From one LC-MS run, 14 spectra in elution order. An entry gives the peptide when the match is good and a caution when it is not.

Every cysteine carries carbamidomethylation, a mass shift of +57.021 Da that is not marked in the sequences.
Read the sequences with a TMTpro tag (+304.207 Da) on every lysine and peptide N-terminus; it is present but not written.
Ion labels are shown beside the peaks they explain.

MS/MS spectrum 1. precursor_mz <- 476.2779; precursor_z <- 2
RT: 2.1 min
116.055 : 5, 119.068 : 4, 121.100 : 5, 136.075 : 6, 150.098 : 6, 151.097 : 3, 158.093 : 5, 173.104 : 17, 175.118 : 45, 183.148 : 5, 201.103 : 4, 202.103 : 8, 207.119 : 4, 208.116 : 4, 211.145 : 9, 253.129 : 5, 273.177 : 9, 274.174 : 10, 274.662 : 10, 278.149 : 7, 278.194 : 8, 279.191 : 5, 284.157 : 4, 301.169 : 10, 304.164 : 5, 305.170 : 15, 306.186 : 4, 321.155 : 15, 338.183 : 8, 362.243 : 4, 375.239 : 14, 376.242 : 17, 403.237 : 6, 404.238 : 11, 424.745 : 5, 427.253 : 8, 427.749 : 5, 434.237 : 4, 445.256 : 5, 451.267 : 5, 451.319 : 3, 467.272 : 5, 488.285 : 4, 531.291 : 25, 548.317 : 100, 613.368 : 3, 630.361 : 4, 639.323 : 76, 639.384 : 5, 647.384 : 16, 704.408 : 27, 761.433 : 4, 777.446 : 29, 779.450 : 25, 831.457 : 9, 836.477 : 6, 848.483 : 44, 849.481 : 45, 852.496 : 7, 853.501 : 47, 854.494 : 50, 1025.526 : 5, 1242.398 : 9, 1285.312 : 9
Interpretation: unidentified
Observed mass: 950.541 Da

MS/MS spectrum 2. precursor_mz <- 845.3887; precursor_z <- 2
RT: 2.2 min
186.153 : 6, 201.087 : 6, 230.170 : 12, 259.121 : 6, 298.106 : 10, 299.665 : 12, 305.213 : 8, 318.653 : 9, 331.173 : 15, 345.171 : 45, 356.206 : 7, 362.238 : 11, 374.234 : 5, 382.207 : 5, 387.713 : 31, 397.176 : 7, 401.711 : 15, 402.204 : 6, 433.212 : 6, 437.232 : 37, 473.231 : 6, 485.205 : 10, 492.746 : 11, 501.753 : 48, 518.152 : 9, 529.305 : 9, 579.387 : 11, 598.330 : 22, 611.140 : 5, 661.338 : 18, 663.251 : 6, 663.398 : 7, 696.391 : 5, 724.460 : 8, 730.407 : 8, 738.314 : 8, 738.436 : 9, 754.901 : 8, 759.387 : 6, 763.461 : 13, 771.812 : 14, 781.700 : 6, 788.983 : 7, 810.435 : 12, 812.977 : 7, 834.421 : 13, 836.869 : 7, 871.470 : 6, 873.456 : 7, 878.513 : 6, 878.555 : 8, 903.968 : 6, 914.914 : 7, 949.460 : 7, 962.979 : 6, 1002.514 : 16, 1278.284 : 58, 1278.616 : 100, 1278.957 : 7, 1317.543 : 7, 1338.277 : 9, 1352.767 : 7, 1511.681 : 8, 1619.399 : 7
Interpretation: unknown
Observed mass: 1688.763 Da

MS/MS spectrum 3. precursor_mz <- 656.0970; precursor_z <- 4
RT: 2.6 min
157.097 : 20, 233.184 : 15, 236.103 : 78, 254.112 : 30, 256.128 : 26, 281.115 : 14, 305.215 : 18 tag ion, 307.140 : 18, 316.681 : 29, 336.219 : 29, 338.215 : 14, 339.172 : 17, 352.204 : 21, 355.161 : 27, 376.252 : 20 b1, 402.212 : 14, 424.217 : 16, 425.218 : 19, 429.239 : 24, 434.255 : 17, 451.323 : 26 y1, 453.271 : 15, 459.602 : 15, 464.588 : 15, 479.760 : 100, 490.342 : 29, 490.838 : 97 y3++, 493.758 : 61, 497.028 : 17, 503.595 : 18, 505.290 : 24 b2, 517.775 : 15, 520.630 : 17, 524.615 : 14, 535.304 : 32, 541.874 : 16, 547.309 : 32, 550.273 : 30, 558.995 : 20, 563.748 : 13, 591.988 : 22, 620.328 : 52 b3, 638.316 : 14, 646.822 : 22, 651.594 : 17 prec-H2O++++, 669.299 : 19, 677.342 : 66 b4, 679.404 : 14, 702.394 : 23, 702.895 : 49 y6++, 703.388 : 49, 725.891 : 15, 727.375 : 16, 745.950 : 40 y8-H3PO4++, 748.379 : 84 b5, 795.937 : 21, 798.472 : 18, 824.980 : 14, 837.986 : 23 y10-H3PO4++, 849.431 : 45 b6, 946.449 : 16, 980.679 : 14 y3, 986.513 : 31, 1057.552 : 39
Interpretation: AEDGATPSPSNET[Phospho]PKK
Confidence: favoured
Could also be: AEDGATPSPS[Phospho]NETPKK [outside chance]; AEDGATPS[Phospho]PSNETPKK [outside chance]
The fragments leave the site open.
Organism: Homo sapiens
Observed mass: 2620.359 Da

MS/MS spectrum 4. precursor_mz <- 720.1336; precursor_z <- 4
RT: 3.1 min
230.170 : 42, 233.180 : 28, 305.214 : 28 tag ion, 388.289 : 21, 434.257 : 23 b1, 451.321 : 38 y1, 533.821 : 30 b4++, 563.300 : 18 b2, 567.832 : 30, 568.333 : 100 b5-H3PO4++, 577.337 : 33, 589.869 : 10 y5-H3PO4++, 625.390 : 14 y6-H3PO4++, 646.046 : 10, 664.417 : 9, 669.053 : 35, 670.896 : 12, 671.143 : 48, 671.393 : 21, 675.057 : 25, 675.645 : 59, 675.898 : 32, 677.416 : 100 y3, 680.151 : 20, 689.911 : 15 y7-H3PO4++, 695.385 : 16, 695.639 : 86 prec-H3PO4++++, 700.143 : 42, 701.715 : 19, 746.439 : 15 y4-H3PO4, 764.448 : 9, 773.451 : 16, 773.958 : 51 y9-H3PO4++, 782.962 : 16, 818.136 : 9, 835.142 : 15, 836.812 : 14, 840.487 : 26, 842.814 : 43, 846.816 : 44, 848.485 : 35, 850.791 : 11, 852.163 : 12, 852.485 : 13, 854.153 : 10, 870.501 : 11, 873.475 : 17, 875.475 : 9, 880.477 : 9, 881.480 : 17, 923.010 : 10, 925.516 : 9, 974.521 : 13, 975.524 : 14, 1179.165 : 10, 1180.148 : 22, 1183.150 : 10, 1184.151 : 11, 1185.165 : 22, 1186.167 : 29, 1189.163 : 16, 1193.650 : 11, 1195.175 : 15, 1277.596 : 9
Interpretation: EEAKS[Phospho]PAEAKS[Phospho]PEK
Confidence: secure
Could also be: none close
PTMs: phosphorylation on S5 and phosphorylation on S11
Cleavages seen: 5 of 13
Organism: Homo sapiens
Observed mass: 2876.505 Da

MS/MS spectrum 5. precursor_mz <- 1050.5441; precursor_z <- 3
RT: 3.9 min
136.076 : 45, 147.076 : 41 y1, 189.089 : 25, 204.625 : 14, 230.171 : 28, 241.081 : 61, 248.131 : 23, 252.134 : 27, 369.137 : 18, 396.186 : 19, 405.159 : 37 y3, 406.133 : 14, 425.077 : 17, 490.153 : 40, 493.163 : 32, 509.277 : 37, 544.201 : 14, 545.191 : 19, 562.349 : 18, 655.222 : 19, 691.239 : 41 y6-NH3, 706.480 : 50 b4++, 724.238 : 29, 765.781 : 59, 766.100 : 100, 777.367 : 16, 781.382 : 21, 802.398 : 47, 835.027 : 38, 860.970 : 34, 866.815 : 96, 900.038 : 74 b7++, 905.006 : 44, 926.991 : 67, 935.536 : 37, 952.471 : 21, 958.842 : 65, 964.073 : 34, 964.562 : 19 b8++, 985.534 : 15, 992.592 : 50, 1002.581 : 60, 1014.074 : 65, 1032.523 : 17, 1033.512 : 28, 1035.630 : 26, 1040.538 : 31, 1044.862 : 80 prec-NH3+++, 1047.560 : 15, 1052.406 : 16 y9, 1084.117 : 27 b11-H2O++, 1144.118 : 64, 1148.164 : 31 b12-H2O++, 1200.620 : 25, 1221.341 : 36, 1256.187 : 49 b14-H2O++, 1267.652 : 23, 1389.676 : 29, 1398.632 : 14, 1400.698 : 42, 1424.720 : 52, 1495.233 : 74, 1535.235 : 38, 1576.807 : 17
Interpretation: KLEKEEEEGISQESSEEEQ
Confidence: favoured
Could also be: none close
Observed mass: 3148.610 Da

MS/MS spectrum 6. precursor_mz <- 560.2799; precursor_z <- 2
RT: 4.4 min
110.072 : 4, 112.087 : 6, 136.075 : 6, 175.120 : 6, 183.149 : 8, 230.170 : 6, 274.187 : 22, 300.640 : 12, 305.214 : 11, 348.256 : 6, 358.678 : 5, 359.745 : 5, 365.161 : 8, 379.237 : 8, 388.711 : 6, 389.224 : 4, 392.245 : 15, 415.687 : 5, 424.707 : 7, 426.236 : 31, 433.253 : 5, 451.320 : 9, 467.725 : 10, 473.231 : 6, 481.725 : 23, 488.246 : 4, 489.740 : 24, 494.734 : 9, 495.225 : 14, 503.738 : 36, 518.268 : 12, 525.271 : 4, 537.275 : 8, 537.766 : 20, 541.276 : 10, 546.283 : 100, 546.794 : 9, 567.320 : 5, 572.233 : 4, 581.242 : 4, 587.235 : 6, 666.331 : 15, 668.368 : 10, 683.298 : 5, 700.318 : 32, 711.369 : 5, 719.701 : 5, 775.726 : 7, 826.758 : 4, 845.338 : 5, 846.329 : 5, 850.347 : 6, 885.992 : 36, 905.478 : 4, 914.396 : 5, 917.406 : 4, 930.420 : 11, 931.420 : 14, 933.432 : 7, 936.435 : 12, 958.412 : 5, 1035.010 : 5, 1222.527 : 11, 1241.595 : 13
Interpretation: not identified
Observed mass: 1118.545 Da

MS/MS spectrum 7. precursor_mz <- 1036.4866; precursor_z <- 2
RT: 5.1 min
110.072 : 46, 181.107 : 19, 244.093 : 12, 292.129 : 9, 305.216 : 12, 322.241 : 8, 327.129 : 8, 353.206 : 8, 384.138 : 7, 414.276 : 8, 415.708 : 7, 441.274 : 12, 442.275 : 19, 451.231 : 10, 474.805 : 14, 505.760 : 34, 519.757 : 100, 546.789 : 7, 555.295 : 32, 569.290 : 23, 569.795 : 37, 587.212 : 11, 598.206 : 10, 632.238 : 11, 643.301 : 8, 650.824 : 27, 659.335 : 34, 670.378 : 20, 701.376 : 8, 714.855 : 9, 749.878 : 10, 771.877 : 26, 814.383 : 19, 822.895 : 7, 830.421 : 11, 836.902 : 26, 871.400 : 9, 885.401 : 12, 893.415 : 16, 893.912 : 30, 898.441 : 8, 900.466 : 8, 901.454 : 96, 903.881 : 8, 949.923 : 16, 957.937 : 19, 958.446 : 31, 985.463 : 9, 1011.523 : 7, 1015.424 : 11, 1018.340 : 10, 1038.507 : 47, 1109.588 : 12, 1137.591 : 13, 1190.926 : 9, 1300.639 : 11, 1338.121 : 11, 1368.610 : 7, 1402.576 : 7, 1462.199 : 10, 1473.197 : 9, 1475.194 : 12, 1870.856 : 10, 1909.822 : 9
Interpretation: no confident match
Observed mass: 2070.959 Da

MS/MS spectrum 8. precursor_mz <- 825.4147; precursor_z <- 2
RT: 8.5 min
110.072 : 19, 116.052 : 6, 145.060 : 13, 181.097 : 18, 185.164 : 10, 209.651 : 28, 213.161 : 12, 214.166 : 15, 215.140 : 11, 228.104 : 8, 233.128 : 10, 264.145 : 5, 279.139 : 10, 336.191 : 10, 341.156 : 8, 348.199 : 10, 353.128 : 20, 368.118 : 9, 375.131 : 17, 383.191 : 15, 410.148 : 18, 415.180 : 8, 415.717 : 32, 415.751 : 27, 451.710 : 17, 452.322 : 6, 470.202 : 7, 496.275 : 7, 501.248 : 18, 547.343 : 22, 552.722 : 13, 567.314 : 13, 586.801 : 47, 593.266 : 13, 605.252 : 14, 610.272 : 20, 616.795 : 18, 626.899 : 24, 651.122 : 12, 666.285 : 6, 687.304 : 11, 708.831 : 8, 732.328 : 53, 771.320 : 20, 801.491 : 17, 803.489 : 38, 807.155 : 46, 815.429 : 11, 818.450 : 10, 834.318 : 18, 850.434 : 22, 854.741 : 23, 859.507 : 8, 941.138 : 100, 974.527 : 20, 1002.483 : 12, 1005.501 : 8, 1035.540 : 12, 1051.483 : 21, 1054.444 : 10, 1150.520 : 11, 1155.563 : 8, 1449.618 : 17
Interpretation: no confident match
Observed mass: 1648.815 Da

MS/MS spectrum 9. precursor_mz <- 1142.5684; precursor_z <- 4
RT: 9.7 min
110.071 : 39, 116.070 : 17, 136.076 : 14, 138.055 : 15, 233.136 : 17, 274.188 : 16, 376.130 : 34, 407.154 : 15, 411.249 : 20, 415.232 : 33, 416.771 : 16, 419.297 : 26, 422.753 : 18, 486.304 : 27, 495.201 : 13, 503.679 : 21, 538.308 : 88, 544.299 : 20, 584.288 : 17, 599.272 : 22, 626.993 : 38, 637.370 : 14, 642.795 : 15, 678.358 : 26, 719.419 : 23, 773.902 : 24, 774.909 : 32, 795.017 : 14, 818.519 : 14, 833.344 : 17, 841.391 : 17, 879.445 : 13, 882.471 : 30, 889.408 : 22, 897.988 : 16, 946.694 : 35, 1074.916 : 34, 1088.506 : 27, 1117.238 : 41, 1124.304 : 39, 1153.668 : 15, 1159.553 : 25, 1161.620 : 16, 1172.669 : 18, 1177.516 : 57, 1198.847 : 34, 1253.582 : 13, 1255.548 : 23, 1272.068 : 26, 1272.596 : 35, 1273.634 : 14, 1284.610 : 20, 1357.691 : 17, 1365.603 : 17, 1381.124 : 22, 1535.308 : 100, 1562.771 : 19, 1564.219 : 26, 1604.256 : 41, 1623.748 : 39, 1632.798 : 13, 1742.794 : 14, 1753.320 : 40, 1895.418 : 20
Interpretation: not identified
Observed mass: 4566.244 Da

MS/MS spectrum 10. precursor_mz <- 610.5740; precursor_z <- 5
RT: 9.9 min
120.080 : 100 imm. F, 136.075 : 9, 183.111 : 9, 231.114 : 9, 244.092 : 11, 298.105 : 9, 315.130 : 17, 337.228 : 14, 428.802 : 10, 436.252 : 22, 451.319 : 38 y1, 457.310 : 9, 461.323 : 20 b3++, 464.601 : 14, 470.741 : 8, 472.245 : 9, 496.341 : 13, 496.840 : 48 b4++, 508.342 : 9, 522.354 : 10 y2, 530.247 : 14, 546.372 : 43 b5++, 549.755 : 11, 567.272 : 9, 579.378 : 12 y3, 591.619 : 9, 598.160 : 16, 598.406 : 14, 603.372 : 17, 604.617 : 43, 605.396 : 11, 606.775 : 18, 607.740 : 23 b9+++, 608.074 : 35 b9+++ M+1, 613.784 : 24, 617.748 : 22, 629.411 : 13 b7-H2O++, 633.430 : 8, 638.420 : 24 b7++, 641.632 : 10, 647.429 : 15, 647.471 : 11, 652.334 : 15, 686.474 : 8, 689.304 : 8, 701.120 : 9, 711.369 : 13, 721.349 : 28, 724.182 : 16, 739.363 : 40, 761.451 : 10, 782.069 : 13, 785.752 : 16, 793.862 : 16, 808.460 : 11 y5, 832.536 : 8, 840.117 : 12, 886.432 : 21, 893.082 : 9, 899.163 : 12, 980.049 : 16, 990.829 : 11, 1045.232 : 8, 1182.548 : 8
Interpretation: IKAAVPSIKFCLDNGAK
Confidence: probable
Could also be: none close
PTMs: only the fixed ones
Cleavages seen: 9 of 16
Organism: Homo sapiens
Observed mass: 3047.834 Da

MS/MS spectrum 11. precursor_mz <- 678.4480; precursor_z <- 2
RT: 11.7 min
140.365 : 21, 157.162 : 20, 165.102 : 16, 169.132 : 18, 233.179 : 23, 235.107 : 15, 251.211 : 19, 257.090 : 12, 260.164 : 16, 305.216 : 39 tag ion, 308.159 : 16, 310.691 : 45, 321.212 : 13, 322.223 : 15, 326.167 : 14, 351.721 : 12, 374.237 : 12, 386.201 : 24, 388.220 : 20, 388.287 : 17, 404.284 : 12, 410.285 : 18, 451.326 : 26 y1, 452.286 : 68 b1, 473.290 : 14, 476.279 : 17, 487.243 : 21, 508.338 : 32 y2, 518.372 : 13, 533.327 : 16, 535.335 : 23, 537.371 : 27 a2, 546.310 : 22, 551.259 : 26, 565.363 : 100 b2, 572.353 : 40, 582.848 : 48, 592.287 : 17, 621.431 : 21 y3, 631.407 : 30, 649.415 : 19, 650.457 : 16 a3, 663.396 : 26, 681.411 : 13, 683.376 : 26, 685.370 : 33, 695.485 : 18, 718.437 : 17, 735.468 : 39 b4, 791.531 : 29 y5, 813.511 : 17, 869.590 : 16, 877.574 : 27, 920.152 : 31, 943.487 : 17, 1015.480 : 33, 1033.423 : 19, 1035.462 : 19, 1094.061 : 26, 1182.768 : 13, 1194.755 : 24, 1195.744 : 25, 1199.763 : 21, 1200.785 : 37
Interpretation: FLIGLGK
Confidence: uncertain
Could also be: none close
Observed mass: 1354.881 Da

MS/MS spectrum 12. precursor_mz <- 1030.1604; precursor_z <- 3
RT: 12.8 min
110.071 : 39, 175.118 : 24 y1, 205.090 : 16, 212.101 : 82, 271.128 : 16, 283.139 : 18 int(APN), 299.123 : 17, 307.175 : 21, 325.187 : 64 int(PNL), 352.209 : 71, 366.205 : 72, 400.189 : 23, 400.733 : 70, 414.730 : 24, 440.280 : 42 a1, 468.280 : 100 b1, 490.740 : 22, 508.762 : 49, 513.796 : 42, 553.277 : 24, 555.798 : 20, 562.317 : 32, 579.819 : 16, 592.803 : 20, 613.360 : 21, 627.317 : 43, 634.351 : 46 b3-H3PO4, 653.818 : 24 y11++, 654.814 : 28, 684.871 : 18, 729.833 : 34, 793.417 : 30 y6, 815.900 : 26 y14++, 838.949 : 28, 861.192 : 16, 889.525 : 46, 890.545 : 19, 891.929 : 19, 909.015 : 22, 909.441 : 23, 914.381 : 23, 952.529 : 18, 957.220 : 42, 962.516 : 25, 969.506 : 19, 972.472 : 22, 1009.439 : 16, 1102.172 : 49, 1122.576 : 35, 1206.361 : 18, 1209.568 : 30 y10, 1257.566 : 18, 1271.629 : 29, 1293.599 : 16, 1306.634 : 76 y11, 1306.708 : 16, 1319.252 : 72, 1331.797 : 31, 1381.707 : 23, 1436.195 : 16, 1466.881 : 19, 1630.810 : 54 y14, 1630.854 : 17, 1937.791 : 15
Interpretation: YPS[Phospho]PPMGSVSAPNLPTAEDNLEYVR
Confidence: probable
Could also be: none close
PTMs: phosphorylation on S3
Cleavages seen: 6 of 24
Organism: Homo sapiens
Observed mass: 3087.459 Da

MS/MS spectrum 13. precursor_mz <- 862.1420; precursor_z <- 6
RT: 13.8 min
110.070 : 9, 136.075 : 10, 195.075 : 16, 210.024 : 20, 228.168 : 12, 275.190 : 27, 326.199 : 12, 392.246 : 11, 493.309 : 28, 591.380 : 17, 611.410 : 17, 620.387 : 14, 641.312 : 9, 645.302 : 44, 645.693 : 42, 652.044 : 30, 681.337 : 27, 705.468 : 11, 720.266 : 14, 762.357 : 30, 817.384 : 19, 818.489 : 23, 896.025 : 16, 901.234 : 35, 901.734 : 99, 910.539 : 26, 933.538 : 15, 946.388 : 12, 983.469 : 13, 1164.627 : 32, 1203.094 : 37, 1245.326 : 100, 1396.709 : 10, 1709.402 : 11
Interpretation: unknown
Observed mass: 5166.808 Da

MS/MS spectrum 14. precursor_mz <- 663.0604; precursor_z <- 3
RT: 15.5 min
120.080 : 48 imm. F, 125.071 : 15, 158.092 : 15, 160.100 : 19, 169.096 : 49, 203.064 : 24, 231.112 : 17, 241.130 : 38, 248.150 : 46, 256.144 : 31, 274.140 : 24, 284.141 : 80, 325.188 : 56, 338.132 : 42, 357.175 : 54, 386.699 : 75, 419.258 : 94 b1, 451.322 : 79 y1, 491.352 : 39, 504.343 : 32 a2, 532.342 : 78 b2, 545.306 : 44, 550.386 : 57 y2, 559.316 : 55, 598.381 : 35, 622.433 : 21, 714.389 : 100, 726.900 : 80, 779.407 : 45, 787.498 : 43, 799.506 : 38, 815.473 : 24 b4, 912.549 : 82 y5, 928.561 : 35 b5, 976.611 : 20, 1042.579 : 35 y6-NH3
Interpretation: NLPWLFTFNVK
Confidence: probable
Could also be: none close
PTMs: only the fixed ones
Cleavages seen: 7 of 10
Organism: Homo sapiens
Observed mass: 1986.159 Da

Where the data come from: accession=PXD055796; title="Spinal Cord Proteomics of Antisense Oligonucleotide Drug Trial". Biological source: Homo sapiens. Urea lysis, LysC/trypsin digestion, HLB desalting, TMT labelling with a pooled internal standard per batch, high-pH reversed-phase offline fractionation, nano C18 180-min gradient, data-dependent HCD MS/MS on Orbitrap Astral. Experimental condition: run type: fraction series; material: spinal cord tissue; extract: high-pH reversed-phase peptide fraction; fraction: 58. Proteins were digested with trypsin. Instrument = Orbitrap Astral; fragmentation = HCD.